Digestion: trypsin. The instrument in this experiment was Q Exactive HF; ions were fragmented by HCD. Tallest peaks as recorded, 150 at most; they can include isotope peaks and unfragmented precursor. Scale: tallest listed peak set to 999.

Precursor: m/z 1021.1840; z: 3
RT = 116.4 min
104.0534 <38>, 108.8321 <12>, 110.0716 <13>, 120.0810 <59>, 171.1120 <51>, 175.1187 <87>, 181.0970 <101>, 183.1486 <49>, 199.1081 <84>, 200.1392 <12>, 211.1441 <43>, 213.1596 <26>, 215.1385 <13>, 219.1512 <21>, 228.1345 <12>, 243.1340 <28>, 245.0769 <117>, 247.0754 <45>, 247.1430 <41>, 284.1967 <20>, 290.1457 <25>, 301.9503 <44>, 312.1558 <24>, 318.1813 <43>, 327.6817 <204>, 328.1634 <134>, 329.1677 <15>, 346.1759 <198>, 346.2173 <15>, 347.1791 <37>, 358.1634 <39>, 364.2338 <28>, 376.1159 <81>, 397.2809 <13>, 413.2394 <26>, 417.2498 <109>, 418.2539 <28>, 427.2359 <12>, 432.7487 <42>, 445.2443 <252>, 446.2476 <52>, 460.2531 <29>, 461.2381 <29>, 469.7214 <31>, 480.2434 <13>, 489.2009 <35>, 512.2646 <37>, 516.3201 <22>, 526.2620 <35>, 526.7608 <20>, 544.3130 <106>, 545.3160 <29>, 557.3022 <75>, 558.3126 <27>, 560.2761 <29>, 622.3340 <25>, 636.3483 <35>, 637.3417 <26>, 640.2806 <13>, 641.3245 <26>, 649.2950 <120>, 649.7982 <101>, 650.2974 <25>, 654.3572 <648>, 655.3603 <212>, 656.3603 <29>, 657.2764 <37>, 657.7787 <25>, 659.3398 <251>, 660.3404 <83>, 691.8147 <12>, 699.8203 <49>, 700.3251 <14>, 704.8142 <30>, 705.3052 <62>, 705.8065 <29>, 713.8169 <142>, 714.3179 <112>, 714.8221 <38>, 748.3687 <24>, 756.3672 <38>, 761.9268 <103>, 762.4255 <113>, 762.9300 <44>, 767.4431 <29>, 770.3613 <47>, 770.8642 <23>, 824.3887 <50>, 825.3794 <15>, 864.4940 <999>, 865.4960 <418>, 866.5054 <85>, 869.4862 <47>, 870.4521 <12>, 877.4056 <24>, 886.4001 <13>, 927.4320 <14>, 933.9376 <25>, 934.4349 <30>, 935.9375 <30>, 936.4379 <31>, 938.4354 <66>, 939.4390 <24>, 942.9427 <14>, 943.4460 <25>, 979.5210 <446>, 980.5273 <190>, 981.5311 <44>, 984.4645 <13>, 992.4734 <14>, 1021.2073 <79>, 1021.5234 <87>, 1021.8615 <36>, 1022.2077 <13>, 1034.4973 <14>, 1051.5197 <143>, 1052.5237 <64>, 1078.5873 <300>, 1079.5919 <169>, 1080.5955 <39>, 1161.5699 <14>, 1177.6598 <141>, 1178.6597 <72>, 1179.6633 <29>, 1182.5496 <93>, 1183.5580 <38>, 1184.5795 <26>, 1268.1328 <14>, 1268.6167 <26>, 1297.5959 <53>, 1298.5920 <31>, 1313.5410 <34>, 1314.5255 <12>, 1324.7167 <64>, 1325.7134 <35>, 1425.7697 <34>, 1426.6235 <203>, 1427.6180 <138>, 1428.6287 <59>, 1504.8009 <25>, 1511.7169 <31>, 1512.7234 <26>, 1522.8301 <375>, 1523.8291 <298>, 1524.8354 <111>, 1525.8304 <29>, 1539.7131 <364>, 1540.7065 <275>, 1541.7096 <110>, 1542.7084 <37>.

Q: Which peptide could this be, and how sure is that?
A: {"ILHSGNSDNLMDEIPTFVVDPLPPGLDR": "99%"}

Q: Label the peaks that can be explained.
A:
y8	864.4940
y6	654.3572
y9	979.5210
y8 iso1	865.4960
y14	1522.8301
b14	1539.7131
y10	1078.5873
y14 iso1	1523.8291
b14 iso1	1540.7065
internal PTFV	445.2443
internal PTFVVD	659.3398
y6 iso1	655.3603
y6 2+	327.6817
b13	1426.6235
b7-H2O 2+	346.1759
y9 iso1	980.5273
y10 iso1	1079.5919
b10	1051.5197
b13 2+	713.8169
y11	1177.6598
b13 iso1	1427.6180
b12 2+	649.2950
internal DE	245.0769
y14 2+ iso1	762.4255
b13 2+ iso1	714.3179
y14 iso2	1524.8354
b14 iso2	1541.7096
internal PTFVV	544.3130
y14 2+	761.9268
b12 2+ iso1	649.7982
internal PT-H2O	181.0970
b11	1182.5496
y1	175.1187
y8 iso2	866.5054
internal PT	199.1081
internal PTFVVD iso1	660.3404
internal MDE	376.1159
y5	557.3022
y11 iso1	1178.6597
b9	938.4354
y12	1324.7167
b10 iso1	1052.5237
b13-NH3 2+	705.3052
b13 iso2	1428.6287
immonium F	120.0810
b12	1297.5959
internal PTFV iso1	446.2476
internal GL	171.1120
b8	824.3887
internal IP-CO	183.1486
b14 2+	770.3613
internal MD	247.0754
y9 iso2	981.5311
y14 2+ iso2	762.9300
internal IP	211.1441
y8 2+	432.7487
internal FV	247.1430
y10 iso2	1080.5955
internal DEI	358.1634
b11 iso1	1183.5580
immonium M	104.0534
b13 2+ iso2	714.8221
b14 iso3	1542.7084
internal LMDE	489.2009
b10 2+	526.2620
y6-H2O	636.3483
y12 iso1	1325.7134
y13	1425.7697
a14	1511.7169
b12 iso1	1298.5920
b9 2+	469.7214
b13-H2O 2+	704.8142
b17-H2O 2+ iso1	934.4349
y14 iso3	1525.8304
y6 iso2	656.3603
y7	767.4431
y11 iso2	1179.6633
internal PTFVV iso1	545.3160
b13-NH3 2+ iso1	705.8065
y4	460.2531
internal FVVD	461.2381
b3	364.2338
internal EI	243.1340
a14 iso1	1512.7234
y23-H2O 2+	1268.6167
y14-H2O	1504.8009
b12 2+ iso2	650.2974
b17-H2O 2+	933.9376
b17 2+ iso1	943.4460
b6	622.3340
y2	290.1457
internal VDP	312.1558
b9 iso1	939.4390
b14 2+ iso1	770.8642
internal FV-CO	219.1512
b10 2+ iso1	526.7608
b17 2+	942.9427
b18 2+	992.4734
b10-NH3	1034.4973
immonium H	110.0716
internal PPGLD	480.2434
internal EI-CO	215.1385
b12-H2O 2+	640.2806
internal NL-CO	200.1392
internal NL	228.1345

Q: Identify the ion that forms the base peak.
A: The identity of the m/z 864.4940 peak is y8: the last 8 residues (PLPPGLDR), charge 1+.